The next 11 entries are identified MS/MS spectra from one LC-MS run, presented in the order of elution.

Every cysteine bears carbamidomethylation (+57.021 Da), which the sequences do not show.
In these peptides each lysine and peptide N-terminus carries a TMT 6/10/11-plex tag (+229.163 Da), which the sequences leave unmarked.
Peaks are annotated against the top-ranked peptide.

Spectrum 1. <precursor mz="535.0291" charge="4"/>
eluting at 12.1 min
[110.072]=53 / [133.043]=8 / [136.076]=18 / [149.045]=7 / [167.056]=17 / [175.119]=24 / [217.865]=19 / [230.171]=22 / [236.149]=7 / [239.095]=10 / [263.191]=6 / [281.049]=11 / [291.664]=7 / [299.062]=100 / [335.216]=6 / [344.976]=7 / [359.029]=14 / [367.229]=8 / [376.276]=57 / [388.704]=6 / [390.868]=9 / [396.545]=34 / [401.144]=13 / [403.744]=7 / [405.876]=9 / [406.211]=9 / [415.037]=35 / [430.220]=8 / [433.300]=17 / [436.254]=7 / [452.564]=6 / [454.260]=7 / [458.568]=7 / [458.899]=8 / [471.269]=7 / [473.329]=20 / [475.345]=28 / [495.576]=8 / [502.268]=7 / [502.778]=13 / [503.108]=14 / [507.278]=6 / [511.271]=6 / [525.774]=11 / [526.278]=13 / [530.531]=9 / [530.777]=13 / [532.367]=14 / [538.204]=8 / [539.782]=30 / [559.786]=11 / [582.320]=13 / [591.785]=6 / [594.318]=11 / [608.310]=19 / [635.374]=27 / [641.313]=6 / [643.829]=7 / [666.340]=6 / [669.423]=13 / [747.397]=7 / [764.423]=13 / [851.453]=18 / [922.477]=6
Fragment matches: 376.276 y1 +K; 475.345 y2 +V; 635.374 y3 +C; 764.423 y4 +E; 851.453 y5 +S; 922.477 y6 +A; 511.271 b4++; 539.782 b5++ +G; 608.310 b6++ +H; 405.876 b6+++; 643.829 b7++ +A; 458.568 b8+++ +S; 747.397 y4-NH3; 502.268 b4-H2O++; 530.531 precursor-H2O++++; 530.777 precursor-NH3++++; 110.072 imm. H; 133.043 imm. C(cam); 230.171 whole tag; 406.211 b6+++ isotope; 458.899 b8+++ isotope
Proposed sequence: CKCNGHASECVK
Match probability: 99%
Calculated mass: 2136.0847 Da
Intensity explained: 38%
Organism: Rattus norvegicus
Order not fixed by the main ion series: C1-N4

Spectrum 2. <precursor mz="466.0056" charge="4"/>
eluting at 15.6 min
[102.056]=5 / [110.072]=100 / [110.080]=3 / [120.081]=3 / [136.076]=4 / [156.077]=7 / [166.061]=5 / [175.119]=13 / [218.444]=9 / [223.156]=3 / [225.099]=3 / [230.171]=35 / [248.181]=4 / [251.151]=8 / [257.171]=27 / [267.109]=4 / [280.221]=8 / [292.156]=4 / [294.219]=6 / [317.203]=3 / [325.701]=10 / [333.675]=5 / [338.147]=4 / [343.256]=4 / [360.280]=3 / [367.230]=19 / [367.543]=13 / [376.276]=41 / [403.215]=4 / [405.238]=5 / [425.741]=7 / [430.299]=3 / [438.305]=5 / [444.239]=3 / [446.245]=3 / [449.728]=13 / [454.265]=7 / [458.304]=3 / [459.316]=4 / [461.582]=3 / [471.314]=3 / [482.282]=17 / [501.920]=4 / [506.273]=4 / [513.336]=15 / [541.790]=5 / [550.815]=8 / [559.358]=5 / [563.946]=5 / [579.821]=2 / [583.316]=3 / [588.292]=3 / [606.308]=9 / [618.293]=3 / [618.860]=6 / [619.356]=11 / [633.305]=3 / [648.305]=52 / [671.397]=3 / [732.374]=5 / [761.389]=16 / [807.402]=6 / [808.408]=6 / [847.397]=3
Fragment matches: 376.276 y1 +K; 513.336 y2 +H; 257.171 y2++; 325.701 y3++ +H; 425.741 y5++ +AE; 482.282 y6++ +L; 550.815 y7++ +H; 367.543 y7+++; 405.238 y8+++ +I; 317.203 b1 +S; 446.245 b2 +E; 648.305 b4 +SD; 761.389 b5 +I; 449.728 b6++ +H; 506.273 b7++ +L; 541.790 b8++ +A; 606.308 b9++ +E; 223.156 int. IH-CO; 251.151 int. IH; 267.109 int. EH; 338.147 int. AEH; 102.056 imm. E; 110.072 imm. H; 230.171 whole tag
Proposed sequence: SESDIHLAEHHK
Match probability: 99%
Calculated mass: 1859.9896 Da
Intensity explained: 67%
Organism: Rattus norvegicus
Order not fixed by the main ion series: S3-D4

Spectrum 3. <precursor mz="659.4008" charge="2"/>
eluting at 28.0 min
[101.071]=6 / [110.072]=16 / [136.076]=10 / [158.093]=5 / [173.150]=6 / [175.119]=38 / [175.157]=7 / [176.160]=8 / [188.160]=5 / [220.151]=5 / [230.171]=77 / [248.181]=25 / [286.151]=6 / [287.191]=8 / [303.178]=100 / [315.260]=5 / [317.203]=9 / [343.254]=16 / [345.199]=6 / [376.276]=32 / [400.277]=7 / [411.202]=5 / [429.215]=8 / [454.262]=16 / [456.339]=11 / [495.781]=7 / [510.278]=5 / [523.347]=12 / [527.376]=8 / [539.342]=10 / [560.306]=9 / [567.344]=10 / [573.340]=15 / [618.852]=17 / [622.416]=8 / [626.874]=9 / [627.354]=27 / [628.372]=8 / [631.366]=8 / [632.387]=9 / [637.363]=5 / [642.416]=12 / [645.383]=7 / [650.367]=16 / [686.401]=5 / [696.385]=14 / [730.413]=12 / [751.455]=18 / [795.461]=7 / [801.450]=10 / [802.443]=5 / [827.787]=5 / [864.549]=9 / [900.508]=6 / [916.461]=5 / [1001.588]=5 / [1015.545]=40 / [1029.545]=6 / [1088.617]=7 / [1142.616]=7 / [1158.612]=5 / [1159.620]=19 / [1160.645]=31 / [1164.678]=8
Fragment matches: 376.276 y1 +K; 523.347 y2 +F; 622.416 y3 +V; 751.455 y4 +E; 864.549 y5 +I; 1001.588 y6 +H; 317.203 b1 +S; 454.262 b2 +H; 567.344 b3 +I; 696.385 b4 +E; 795.461 b5 +V; 539.342 a3; 110.072 imm. H; 230.171 whole tag
Proposed sequence: SHIEVFK
Match probability: 99%
Calculated mass: 1316.7858 Da
Intensity explained: 28%
Order not fixed by the main ion series: none

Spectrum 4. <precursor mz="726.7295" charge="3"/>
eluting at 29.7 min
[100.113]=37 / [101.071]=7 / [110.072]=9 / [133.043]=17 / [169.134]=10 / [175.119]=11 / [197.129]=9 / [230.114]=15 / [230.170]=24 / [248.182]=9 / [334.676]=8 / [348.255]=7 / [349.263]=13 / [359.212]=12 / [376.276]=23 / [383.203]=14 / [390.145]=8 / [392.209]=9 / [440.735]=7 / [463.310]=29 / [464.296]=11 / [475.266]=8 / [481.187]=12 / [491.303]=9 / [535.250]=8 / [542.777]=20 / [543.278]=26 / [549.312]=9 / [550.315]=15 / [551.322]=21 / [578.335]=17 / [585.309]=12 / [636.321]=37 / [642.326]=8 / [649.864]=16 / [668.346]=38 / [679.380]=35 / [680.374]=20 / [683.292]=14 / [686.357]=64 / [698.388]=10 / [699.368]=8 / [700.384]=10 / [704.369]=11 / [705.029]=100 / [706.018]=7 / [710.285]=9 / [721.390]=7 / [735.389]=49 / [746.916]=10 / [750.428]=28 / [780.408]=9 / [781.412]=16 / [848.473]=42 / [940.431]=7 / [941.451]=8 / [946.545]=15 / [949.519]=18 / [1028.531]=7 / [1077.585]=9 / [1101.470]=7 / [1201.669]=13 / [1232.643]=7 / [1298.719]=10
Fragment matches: 376.276 y1 +K; 463.310 y2 +S; 578.335 y3 +D; 679.380 y4 +T; 750.428 y5 +A; 946.545 y7 +PV; 1201.669 y10 +PTG; 1298.719 y11 +P; 649.864 y11++; 698.388 y12++ +P; 746.916 y13++ +P; 359.212 b1 +E; 585.309 b3 +PE; 686.357 b4 +T; 1232.643 b10; 668.346 b4-H2O; 230.170 whole tag
Proposed sequence: EPETPPPPTGPVATDSK
Match probability: 99%
Calculated mass: 2177.1622 Da
Intensity explained: 33%
Order not fixed by the main ion series: P2-E3, P8-G10, P11-V12

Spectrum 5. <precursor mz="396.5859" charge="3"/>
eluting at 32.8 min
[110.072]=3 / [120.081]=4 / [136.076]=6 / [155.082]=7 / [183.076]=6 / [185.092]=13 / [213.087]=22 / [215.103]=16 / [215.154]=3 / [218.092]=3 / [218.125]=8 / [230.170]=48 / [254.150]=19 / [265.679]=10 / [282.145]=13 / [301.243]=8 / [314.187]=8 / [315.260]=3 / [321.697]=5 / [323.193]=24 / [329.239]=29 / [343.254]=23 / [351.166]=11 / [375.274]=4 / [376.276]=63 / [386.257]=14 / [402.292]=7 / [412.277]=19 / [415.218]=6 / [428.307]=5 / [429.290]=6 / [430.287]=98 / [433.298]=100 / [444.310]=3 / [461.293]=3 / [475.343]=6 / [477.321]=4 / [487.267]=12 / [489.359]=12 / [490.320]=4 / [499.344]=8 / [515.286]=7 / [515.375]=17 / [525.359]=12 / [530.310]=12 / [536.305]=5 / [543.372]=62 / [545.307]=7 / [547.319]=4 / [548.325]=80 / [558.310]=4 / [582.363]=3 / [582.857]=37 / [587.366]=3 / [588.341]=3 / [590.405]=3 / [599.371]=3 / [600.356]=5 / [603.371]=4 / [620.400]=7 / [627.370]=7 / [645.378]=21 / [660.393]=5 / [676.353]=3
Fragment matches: 376.276 y1 +K; 433.298 y2 +G; 548.325 y3 +D; 645.378 y4 +P; 323.193 y4++; 329.239 b1 +V; 430.287 b2 +T; 543.372 b3 +L; 530.310 y3-H2O; 627.370 y4-H2O; 314.187 y4-H2O++; 412.277 b2-H2O; 525.359 b3-H2O; 301.243 a1; 402.292 a2; 515.375 a3; 185.092 int. PD-CO; 213.087 int. PD; 230.170 whole tag
Proposed sequence: VTLPDGK
Match probability: 98%
Calculated mass: 1186.7327 Da
Intensity explained: 66%
Organism: Rattus norvegicus
Order not fixed by the main ion series: none

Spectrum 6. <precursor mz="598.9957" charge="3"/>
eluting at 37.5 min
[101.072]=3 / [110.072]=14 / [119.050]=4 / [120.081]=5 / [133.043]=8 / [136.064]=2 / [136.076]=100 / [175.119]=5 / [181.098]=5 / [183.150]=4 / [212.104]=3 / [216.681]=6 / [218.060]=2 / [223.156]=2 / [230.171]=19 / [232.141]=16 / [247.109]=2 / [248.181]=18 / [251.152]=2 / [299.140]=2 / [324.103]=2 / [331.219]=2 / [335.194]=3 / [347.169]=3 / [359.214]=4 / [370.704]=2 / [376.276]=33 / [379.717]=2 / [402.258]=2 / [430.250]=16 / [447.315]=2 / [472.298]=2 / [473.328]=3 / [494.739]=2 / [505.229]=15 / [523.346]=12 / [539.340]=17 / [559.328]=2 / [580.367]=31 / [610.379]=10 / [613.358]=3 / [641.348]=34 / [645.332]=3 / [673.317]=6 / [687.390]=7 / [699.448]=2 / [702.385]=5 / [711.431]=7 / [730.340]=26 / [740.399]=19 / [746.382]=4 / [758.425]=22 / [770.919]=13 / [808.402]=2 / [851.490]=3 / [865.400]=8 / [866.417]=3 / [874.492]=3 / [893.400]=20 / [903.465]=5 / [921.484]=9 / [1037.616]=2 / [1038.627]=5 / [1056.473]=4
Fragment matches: 376.276 y1 +K; 539.340 y2 +Y; 610.379 y3 +A; 711.431 y4 +T; 874.492 y5 +Y; 359.214 b1 +E; 472.298 b2 +I; 559.328 b3 +S; 687.390 b4 +Q; 758.425 b5 +A; 921.484 b6 +Y; 331.219 a1; 101.072 imm. Q; 136.076 imm. Y; 230.171 whole tag
Proposed sequence: EISQAYYTAYK
Match probability: 99%
Calculated mass: 1793.9605 Da
Intensity explained: 40%
Organism: Rattus norvegicus
Order not fixed by the main ion series: none

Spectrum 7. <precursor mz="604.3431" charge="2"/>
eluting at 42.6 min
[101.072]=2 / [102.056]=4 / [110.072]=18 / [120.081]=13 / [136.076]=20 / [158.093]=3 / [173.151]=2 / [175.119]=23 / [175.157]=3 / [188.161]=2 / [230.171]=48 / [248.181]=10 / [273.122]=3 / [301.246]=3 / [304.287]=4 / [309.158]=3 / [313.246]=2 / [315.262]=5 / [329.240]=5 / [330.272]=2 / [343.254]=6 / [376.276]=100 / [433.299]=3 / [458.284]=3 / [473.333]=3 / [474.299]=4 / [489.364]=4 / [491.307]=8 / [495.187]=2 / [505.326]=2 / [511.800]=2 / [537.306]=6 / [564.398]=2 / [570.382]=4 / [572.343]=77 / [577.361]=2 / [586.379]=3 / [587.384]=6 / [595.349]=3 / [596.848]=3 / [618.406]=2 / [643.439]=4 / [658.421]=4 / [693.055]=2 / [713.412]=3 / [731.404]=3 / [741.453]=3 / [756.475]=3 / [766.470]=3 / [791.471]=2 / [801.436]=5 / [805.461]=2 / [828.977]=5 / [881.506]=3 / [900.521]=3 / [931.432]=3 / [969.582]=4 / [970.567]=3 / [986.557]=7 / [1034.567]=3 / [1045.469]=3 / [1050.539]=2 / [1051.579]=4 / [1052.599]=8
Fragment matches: 175.119 y1 +R; 343.254 b1 +I; 474.299 b2 +M; 587.384 b3 +I; 658.421 b4 +A; 805.461 b5 +M(+15.99); 158.093 y1-NH3; 273.122 y2-NH3; 801.436 y7-CH4SO; 900.521 b6-H2O; 315.262 a1; 572.343 precursor-CH4SO++; 595.349 precursor-H2O++; 230.171 whole tag
Proposed sequence: IMIAM(+15.99)LDR
Match probability: 90%
Calculated mass: 1206.6667 Da
Intensity explained: 38%
Organism: Rattus norvegicus
Order not fixed by the main ion series: L6-D7

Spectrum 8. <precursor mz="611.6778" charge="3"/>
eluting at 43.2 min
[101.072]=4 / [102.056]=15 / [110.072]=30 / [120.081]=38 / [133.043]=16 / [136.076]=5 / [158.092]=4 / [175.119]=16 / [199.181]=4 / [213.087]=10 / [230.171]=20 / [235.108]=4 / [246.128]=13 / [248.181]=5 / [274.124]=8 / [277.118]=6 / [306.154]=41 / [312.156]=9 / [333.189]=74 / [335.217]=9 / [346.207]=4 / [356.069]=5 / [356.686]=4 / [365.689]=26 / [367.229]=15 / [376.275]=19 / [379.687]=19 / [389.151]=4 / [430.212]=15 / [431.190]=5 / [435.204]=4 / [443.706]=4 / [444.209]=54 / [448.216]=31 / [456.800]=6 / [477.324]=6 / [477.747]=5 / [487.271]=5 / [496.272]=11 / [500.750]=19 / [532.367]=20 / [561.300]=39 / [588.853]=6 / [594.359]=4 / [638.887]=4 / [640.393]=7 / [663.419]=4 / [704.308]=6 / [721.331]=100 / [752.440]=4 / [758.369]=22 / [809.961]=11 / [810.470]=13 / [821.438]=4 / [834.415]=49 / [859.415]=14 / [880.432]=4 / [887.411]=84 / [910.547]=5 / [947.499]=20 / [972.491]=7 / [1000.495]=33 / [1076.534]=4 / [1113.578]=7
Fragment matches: 376.275 y1 +K; 477.324 y2 +T; 640.393 y3 +Y; 880.432 b6; 101.072 imm. Q; 120.081 imm. F; 136.076 imm. Y; 230.171 whole tag
Proposed sequence: SSFNQSLSLYTK
Match probability: 90%
Calculated mass: 1832.0086 Da
Intensity explained: 10%
Organism: Rattus norvegicus
Order not fixed by the main ion series: S1-S6, L7-L9
Another precursor seems to contribute: HEDFELLCLDGTR/3 at m/z 611.97, with 175.119 y1; 333.189 y3; 448.216 y4; 496.272 b2; 561.300 y5; 721.331 y6; 758.369 b4; 834.415 y7; 887.411 b5; 947.499 y8; 1000.495 b6; 1076.534 y9; 1113.578 b7

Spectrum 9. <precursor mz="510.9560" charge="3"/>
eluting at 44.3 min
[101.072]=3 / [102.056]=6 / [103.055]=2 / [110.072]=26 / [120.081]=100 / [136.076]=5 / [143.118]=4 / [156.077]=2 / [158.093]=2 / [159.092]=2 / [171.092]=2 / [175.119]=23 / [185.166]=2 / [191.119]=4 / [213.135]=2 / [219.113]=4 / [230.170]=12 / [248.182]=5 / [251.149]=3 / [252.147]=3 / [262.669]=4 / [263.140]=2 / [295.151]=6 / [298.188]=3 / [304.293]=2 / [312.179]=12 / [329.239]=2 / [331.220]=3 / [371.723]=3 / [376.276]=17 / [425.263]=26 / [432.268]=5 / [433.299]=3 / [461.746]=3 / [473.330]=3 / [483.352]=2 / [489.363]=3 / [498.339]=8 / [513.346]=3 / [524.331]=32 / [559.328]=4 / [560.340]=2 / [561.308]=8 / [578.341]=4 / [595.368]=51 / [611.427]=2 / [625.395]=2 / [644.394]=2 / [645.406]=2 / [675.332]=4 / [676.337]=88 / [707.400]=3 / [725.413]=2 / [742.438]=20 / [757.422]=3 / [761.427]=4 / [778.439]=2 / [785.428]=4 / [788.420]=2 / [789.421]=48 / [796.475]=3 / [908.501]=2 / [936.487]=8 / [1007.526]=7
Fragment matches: 175.119 y1 +R; 312.179 y2 +H; 425.263 y3 +I; 213.135 y3++; 524.331 y4 +V; 262.669 y4++; 595.368 y5 +A; 298.188 y5++; 742.438 y6 +F; 371.723 y6++; 331.220 b1 +T; 432.268 b2 +T; 561.308 b3 +E; 676.337 b4 +D; 789.421 b5 +L; 936.487 b6 +F; 1007.526 b7 +A; 158.093 y1-NH3; 295.151 y2-NH3; 578.341 y5-NH3; 725.413 y6-NH3; 761.427 a5; 908.501 a6; 191.119 int. FA-CO; 219.113 int. FA; 251.149 int. IH; 102.056 imm. E; 110.072 imm. H; 120.081 imm. F; 230.170 whole tag
Proposed sequence: TTEDLFAVIHR
Match probability: 99%
Calculated mass: 1529.8405 Da
Intensity explained: 82%
Order not fixed by the main ion series: none

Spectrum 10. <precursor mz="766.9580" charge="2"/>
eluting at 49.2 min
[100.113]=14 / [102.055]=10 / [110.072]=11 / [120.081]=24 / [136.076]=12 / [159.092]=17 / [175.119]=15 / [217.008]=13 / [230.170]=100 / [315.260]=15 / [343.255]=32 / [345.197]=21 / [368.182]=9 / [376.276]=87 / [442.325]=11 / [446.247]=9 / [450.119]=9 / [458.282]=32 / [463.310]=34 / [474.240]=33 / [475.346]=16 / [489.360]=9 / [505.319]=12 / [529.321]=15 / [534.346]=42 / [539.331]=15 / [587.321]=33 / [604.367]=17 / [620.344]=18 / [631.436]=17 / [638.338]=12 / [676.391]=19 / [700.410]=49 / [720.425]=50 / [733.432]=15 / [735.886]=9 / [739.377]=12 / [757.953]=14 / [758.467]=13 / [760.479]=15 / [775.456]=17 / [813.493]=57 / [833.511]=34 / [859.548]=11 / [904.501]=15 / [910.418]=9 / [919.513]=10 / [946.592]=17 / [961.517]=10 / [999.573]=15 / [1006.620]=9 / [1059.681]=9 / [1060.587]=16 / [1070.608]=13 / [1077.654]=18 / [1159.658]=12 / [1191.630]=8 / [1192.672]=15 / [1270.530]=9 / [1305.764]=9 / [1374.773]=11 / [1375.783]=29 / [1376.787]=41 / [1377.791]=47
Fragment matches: 376.276 y1 +K; 463.310 y2 +S; 534.346 y3 +A; 720.425 y4 +W; 833.511 y5 +L; 946.592 y6 +L; 1059.681 y7 +L; 345.197 b1 +D; 474.240 b2 +E; 587.321 b3 +L; 700.410 b4 +L; 813.493 b5 +L; 999.573 b6 +W; 1070.608 b7 +A; 446.247 a2; 757.953 precursor-H2O++; 102.055 imm. E; 159.092 imm. W; 230.170 whole tag
Proposed sequence: DELLLWASK
Match probability: 99%
Calculated mass: 1531.9016 Da
Intensity explained: 48%
Order not fixed by the main ion series: none

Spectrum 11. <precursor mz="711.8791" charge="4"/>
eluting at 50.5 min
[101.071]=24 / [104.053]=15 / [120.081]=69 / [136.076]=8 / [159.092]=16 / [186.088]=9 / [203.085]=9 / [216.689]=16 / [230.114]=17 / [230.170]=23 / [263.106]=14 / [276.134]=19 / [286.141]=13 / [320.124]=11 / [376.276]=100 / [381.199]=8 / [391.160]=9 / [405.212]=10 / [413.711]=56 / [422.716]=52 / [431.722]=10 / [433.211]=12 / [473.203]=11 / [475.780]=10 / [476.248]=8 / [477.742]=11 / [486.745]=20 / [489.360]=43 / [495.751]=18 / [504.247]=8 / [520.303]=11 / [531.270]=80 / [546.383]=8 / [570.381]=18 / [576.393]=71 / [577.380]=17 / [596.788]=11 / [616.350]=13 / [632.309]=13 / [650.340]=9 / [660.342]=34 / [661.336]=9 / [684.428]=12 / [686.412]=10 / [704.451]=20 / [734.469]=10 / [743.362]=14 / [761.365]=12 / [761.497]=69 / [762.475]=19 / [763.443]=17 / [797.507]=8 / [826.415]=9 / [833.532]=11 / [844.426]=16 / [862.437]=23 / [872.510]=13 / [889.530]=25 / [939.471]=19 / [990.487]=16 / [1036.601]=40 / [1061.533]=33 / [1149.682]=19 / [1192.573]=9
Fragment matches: 376.276 y1 +K; 489.360 y2 +L; 576.393 y3 +S; 704.451 y4 +Q; 889.530 y6 +QG; 1036.601 y7 +F; 1149.682 y8 +I; 660.342 b4; 862.437 b6 +TT; 990.487 b7 +Q; 1061.533 b8 +A; 1192.573 b9 +M; 872.510 y6-NH3; 844.426 b6-H2O; 186.088 int. QG; 203.085 int. AM; 230.114 int. TQ; 276.134 int. FQ; 286.141 int. DGI; 320.124 int. FDG; 391.160 int. AFDG; 433.211 int. FDGI; 101.071 imm. Q; 104.053 imm. M; 120.081 imm. F; 230.170 whole tag
Proposed sequence: SVDETTQAMAFDGIIFQGQSLK
Match probability: 99%
Calculated mass: 2843.4781 Da
Intensity explained: 51%
Organism: Rattus norvegicus
Order not fixed by the main ion series: S1-E4, A10-I14, Q17-G18

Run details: Species: Rattus norvegicus. Sample details: material: adenohypophysis; multiplexed conditions: negative control and GnRH (gonadorelin) treated. Digestion enzyme: trypsin. The spectra come from Q Exactive HF, and fragmentation was by HCD.